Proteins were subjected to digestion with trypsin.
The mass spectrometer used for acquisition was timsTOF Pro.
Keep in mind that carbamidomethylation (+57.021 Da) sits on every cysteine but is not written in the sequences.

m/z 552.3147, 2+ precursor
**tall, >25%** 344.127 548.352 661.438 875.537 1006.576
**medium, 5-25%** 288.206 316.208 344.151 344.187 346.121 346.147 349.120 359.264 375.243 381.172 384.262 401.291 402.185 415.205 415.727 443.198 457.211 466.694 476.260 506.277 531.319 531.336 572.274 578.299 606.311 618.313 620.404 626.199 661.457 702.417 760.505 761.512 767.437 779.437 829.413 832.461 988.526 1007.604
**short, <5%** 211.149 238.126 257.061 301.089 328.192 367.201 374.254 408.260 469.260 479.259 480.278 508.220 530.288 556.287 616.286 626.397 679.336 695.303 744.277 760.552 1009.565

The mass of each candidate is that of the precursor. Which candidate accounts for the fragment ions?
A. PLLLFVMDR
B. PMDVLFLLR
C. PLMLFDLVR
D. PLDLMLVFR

Choice B, PMDVLFLLR. Matched b and y ion counts: 1 for A, 10 for B, 1 for C and 1 for D.

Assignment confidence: confident
Peak labels: y2 at 288.206; y3 at 401.291; y4 at 548.352; y5 at 661.438; y6 at 760.505; y7 at 875.537; y8 at 1006.576; b3 at 344.127; b4 at 443.198; b5 at 556.287; y3-17 at 384.262; y4-17 at 531.336